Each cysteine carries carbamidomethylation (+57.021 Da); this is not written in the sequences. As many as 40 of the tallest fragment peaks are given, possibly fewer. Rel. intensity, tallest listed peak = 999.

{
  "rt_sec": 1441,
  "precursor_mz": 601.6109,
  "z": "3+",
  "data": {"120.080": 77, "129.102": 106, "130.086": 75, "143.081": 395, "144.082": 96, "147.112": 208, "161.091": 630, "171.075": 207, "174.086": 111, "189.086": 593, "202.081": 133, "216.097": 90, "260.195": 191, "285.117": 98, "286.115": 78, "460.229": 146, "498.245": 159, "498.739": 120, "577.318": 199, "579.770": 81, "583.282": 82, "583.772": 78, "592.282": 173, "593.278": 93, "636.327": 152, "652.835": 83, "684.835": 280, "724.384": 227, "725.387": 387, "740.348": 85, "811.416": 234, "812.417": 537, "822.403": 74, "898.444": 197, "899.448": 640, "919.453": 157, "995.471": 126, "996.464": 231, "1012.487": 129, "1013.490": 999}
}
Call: ASM[Oxidation]EPIQTLEGHGGM[Oxidation]GR
Reliability: weak, 60%
Not ruled out: none
Peaks accounted for:
579.770 → y11++
652.835 → y13-CH4SO++
684.835 → y13++
740.348 → y14-H2O++

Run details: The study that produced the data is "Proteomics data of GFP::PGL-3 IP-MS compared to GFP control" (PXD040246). The sample was taken from Caenorhabditis elegans. Experimental condition: material: embryos; treatment: heat stress (26 °C); extract: GFP-Trap immunoprecipitation. Enzyme used for proteolysis: trypsin. Peptides were fragmented with HCD and the spectra were recorded on Orbitrap Exploris 480.